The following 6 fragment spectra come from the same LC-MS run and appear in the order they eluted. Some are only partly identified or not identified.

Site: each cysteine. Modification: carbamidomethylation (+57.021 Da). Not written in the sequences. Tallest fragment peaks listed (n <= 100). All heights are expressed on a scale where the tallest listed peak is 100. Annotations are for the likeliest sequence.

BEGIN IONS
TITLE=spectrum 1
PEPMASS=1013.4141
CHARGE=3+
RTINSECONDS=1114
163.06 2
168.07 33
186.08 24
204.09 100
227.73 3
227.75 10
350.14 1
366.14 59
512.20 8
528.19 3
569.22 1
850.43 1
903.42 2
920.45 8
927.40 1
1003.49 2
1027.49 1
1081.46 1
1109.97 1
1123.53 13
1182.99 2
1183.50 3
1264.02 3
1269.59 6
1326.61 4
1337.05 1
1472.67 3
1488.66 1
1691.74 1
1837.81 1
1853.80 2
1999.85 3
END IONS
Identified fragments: nothing assigned
Interpretation: none found

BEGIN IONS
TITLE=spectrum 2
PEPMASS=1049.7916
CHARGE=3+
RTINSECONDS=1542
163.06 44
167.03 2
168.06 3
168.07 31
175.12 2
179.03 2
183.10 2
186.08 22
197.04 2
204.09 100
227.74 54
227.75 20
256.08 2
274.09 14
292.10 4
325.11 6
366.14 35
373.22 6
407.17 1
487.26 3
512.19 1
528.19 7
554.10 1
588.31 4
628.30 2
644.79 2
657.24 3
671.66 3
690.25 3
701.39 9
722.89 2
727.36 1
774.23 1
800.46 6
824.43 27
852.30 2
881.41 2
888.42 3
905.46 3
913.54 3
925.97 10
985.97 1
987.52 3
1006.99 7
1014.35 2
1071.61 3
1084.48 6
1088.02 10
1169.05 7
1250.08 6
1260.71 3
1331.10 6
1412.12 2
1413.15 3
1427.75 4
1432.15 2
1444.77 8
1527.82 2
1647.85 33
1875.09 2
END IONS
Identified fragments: y(1) at 175.12, y(3) at 373.22, y(4) at 487.26, y(5) at 588.31, y(6) at 701.39, y(7) at 800.46, y(8) at 913.54, y(10) at 1071.61, b(7)-17 at 628.30, b(8)-17 at 727.36, HexNAc-2H2O oxonium at 168.07, HexNAc-H2O oxonium at 186.08, HexNAc oxonium at 204.09, HexHexNAc oxonium at 366.14, Hex2HexNAc oxonium at 528.19, Y3(3+) at 671.66, Y0(2+) at 722.89, Y1(2+) at 824.43, Y2(2+) at 925.97, Y3(2+) at 1006.99, Y4(2+) at 1088.02, Y5(2+) at 1169.05, Y0 at 1444.77, Y1 at 1647.85
Interpretation: ANSTGTLVITNPTR plus an N-glycan near 1703 Da; its composition is open
Confidence: highly likely, 90%

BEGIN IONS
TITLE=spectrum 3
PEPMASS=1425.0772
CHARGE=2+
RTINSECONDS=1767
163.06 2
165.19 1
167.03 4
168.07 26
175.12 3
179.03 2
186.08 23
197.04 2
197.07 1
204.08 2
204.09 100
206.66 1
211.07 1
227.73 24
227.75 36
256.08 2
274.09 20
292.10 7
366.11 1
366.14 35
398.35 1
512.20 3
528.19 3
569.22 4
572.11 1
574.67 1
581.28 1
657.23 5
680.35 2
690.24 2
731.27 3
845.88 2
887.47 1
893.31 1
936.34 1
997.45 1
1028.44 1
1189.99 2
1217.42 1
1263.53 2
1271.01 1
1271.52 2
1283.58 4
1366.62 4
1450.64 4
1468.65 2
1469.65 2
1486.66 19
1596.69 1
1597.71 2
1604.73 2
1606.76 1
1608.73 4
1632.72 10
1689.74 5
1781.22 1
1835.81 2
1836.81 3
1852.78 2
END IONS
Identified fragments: y(1) at 175.12, y(4) at 581.28, y(5) at 680.35, y(8) at 997.45, HexNAc-2H2O oxonium at 168.07, HexNAc-H2O oxonium at 186.08, HexNAc oxonium at 204.09, HexHexNAc oxonium at 366.14, HexHexNAcFuc oxonium at 512.20, Hex2HexNAc oxonium at 528.19, Y0 at 1283.58, Y1 at 1486.66, Y1+Fuc at 1632.72, Y2 at 1689.74, Y2+Fuc at 1835.81, Y2+Fuc isotope at 1836.81
Interpretation: NATGMEVGWYR, glycosylated (about 1566 Da of glycan, composition uncertain)
Confidence: highly likely, 90%

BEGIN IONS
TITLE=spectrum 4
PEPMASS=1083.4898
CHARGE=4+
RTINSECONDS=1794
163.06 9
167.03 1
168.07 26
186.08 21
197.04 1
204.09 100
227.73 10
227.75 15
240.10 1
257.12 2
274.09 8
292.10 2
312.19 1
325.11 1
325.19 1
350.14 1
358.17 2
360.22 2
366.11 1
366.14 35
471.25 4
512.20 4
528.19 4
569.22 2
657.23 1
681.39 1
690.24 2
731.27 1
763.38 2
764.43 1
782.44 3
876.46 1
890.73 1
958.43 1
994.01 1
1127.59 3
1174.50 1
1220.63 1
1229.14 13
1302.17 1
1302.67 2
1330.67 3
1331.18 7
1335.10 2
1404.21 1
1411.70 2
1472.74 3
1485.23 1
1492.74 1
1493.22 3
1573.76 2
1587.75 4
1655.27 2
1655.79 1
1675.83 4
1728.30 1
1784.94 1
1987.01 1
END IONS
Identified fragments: y(6) at 763.38, y(7) at 876.46, y(13) at 1472.74, b(4) at 471.25, b(6) at 681.39, b(7) at 782.44, b(3)-18 at 325.19, b(7)-18 at 764.43, HexNAc-2H2O oxonium at 168.07, HexNAc-H2O oxonium at 186.08, HexNAc oxonium at 204.09, HexHexNAc oxonium at 366.14, HexHexNAcFuc oxonium at 512.20, Hex2HexNAc oxonium at 528.19, Y0(2+) at 1127.59, Y1(2+) at 1229.14, Y1+Fuc(2+) at 1302.17, Y2(2+) at 1330.67, Y3(2+) at 1411.70, Y4(2+) at 1492.74, Y5(2+) at 1573.76, int QQ at 257.12, int PLT at 312.19, int TQQ at 358.17, Y1+Fuc(2+) isotope at 1302.67, Y2(2+) isotope at 1331.18
Interpretation: ITQQPLTPASQVNLTCQVQK, glycosylated (about 2077 Da of glycan, composition uncertain)
Confidence: highly likely, 90%

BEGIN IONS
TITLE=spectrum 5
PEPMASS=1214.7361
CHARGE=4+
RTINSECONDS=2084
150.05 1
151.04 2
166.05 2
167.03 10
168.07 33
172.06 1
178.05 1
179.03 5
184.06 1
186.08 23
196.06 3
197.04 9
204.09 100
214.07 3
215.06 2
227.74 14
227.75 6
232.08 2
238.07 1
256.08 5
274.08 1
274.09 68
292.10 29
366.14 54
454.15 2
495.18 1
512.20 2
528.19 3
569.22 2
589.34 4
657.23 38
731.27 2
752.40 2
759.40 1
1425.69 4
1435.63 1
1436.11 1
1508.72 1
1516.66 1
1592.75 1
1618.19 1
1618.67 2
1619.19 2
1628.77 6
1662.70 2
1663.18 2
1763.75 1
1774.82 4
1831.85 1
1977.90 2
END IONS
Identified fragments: nothing assigned
Interpretation: unassigned

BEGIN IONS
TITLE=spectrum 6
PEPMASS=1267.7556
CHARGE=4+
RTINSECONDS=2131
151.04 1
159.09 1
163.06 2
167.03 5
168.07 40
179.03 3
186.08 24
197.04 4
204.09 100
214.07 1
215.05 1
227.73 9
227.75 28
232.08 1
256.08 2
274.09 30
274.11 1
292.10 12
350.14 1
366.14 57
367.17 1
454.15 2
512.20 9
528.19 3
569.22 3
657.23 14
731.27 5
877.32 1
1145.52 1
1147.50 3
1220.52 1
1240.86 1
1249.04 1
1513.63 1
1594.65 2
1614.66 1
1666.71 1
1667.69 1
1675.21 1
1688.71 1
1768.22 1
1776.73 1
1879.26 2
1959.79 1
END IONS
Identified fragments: nothing assigned
Interpretation: not identified

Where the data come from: The proteins were cleaved with trypsin. Fragmentation was carried out by HCD.